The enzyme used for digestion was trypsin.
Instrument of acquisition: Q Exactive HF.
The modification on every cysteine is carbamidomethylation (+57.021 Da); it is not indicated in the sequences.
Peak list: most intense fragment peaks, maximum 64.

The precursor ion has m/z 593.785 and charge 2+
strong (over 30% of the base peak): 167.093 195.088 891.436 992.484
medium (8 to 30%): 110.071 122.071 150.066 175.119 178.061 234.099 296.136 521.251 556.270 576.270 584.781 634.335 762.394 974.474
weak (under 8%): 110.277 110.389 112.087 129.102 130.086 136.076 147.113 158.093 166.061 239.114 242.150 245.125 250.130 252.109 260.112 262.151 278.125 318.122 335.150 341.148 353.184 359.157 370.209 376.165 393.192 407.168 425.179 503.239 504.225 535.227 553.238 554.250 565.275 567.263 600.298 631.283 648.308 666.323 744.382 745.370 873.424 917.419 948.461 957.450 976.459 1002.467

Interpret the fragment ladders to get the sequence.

The neutral mass is 1185.555 Da for the 2+ precursor at m/z 593.785.

y series, read from the C-terminus, starting from water plus a proton (19.018):
y1 175.119: +156.101 = R
y2 262.151: +87.032 = S
y3 393.192: +131.041 = M
y4 521.251: +128.059 = Q
y5 634.335: +113.084 = L/I
y6 762.394: +128.059 = Q
y7 891.436: +129.042 = E
y8 992.484: +101.048 = T
MH+ - last y ion: 194.08 = possibly G + H (order not shown)

The b-ion series, read from the N-terminus, with a start of 1.007 (one proton):
b2 195.088: +194.081 = possibly G + H (order not shown)
b3 296.136: +101.048 = T
b4 425.179: +129.043 = E
b5 553.238: +128.059 = Q
b6 666.323: +113.085 = L/I

Reading, N- to C-terminus: <gap 194.081>TEQLQMSR (unresolved stretches are given as masses). I and L are not distinguished.

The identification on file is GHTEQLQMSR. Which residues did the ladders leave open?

194.081 Da is GH, whose residues add up to 194.080.
The peptide's calculated mass is 1185.556 Da.

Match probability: 99%
What each peak is:
* 175.119 = y1 +R
* 262.151 = y2 +S
* 393.192 = y3 +M
* 521.251 = y4 +Q
* 634.335 = y5 +L
* 762.394 = y6 +Q
* 891.436 = y7 +E
* 992.484 = y8 +T
* 565.275 = y9(2+) +H
* 195.088 = b2 +GH
* 296.136 = b3 +T
* 425.179 = b4 +E
* 553.238 = b5 +Q
* 666.323 = b6 +L
* 158.093 = y1-NH3
* 245.125 = y2-NH3
* 376.165 = y3-NH3
* 503.239 = y4-H2O
* 504.225 = y4-NH3
* 744.382 = y6-H2O
* 745.370 = y6-NH3
* 873.424 = y7-H2O
* 974.474 = y8-H2O
* 556.270 = y9-H2O(2+)
* 278.125 = b3-H2O
* 407.168 = b4-H2O
* 535.227 = b5-H2O
* 648.308 = b6-H2O
* 167.093 = a2
* 584.781 = parent-H2O(2+)
* 239.114 = internal-HT
* 242.150 = internal-QL
* 341.148 = internal-TEQ-H2O
* 359.157 = internal-TEQ
* 370.209 = internal-QLQ
* 110.071 = H immonium
* 112.087 = R-NH3 immonium